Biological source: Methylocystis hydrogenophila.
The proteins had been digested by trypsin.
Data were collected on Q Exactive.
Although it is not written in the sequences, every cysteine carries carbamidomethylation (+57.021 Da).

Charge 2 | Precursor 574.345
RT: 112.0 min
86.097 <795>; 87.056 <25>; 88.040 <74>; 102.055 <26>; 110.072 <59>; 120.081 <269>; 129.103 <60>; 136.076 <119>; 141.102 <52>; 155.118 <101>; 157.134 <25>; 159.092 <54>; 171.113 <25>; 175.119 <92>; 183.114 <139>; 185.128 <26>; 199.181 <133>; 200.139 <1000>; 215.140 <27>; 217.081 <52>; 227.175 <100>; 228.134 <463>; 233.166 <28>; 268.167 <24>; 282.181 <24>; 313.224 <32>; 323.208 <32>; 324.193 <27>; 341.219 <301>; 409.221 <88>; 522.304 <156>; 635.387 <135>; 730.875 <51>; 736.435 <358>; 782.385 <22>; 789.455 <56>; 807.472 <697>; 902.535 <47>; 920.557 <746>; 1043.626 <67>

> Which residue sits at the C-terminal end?
Arginine (R)

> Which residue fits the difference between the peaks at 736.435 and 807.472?
gap=71.037; residue=alanine (A); residue mass=71.037

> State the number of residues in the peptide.
A total of 10 residues.

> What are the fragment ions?
86.097 imm L/I
87.056 a1
120.081 imm F
157.134 int(LA-28)
175.119 y1
185.128 int(LA)
199.181 int(LL-28)
200.139 a2
215.140 int(TL)
227.175 int(LL)
228.134 b2
313.224 a3
323.208 b3-18
324.193 b3-17
341.219 b3
409.221 y3
522.304 y4
635.387 y5
736.435 y6
789.455 y7-18
807.472 y7
920.557 y8

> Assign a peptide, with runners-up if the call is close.
NLLATLLFSR
Confidence in the match: near certain

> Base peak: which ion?
The peak at m/z 200.139 is assigned to a2, which represents the first 2 residues (NL), charge 1+, minus CO.

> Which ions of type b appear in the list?
b2 and b3.

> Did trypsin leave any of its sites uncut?
No site was missed.